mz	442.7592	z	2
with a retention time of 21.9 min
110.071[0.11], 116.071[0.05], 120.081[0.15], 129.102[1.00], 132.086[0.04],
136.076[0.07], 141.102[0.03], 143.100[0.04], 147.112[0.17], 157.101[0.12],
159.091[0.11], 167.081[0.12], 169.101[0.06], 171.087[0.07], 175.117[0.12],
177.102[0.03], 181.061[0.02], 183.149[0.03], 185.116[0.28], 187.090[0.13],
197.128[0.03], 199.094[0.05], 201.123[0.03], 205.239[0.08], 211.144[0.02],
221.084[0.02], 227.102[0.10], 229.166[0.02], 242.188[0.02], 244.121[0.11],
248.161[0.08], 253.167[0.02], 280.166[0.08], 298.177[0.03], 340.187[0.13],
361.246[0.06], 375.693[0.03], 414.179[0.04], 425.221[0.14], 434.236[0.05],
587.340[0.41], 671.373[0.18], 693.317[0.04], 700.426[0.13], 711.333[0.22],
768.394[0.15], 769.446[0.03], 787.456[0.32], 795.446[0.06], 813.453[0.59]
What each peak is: 129.102 y1-H2O | 147.112 y1 | 167.081 b2-H2O | 248.161 y2 | 280.166 b3-H2O | 298.177 b3 | 340.187 int LPE | 361.246 y3 | 587.340 y5 | 700.426 y6 | 769.446 y7-H2O | 787.456 y7
Shortlist:
  PSLPELTK [0.99]
Modifications: none; Molecular formula: C40H69N9O13; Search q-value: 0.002; Observed mass: 883.504 Da

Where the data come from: Protease for the digest: trypsin.